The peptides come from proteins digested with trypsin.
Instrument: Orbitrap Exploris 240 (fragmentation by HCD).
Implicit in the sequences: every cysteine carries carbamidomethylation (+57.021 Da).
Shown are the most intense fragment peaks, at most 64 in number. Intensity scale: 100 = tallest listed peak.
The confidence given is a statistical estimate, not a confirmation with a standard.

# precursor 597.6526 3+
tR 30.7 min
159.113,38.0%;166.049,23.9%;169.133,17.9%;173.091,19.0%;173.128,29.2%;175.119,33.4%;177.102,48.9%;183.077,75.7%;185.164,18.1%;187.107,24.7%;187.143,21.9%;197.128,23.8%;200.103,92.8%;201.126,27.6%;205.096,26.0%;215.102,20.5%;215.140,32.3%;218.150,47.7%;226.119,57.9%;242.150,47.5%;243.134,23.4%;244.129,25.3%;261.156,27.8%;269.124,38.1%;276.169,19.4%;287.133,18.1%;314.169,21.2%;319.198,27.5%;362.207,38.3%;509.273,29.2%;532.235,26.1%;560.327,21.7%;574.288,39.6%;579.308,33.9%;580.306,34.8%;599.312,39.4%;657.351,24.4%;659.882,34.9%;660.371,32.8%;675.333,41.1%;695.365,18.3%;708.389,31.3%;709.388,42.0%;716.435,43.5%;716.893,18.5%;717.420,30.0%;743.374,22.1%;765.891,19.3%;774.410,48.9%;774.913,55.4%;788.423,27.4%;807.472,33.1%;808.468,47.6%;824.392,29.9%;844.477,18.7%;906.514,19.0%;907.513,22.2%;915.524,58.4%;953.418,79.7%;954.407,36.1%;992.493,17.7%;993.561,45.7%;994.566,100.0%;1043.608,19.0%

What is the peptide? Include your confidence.
GSVDNGAFKAQGVQLTAK
ID confidence: 0.99
Not ruled out: none

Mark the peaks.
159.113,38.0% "?";166.049,23.9% "?";169.133,17.9% "?";173.091,19.0% "?";173.128,29.2% "?";175.119,33.4% "?";177.102,48.9% "?";183.077,75.7% "?";185.164,18.1% "?";187.107,24.7% "?";187.143,21.9% "?";197.128,23.8% "?";200.103,92.8% "?";201.126,27.6% "y2-NH3";205.096,26.0% "?";215.102,20.5% "?";215.140,32.3% "?";218.150,47.7% "y2";226.119,57.9% "b3-H2O";242.150,47.5% "?";243.134,23.4% "?";244.129,25.3% "b3";261.156,27.8% "?";269.124,38.1% "?";276.169,19.4% "?";287.133,18.1% "?";314.169,21.2% "?";319.198,27.5% "y3";362.207,38.3% "?";509.273,29.2% "?";532.235,26.1% "?";560.327,21.7% "?";574.288,39.6% "?";579.308,33.9% "?";580.306,34.8% "?";599.312,39.4% "?";657.351,24.4% "?";659.882,34.9% "y13²⁺";660.371,32.8% "?";675.333,41.1% "?";695.365,18.3% "?";708.389,31.3% "y14-NH3²⁺";709.388,42.0% "?";716.435,43.5% "y7";716.893,18.5% "y14²⁺";717.420,30.0% "?";743.374,22.1% "?";765.891,19.3% "y15-NH3²⁺";774.410,48.9% "y15²⁺";774.913,55.4% "y15²⁺+i";788.423,27.4% "?";807.472,33.1% "?";808.468,47.6% "?";824.392,29.9% "?";844.477,18.7% "y8";906.514,19.0% "?";907.513,22.2% "?";915.524,58.4% "y9";953.418,79.7% "?";954.407,36.1% "?";992.493,17.7% "?";993.561,45.7% "?";994.566,100.0% "?";1043.608,19.0% "y10"

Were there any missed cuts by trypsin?
1; cleavage was missed after K9.

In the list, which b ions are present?
b3.

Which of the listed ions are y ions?
y2, y3, y7, y8, y9, y10, y13, y14 and y15.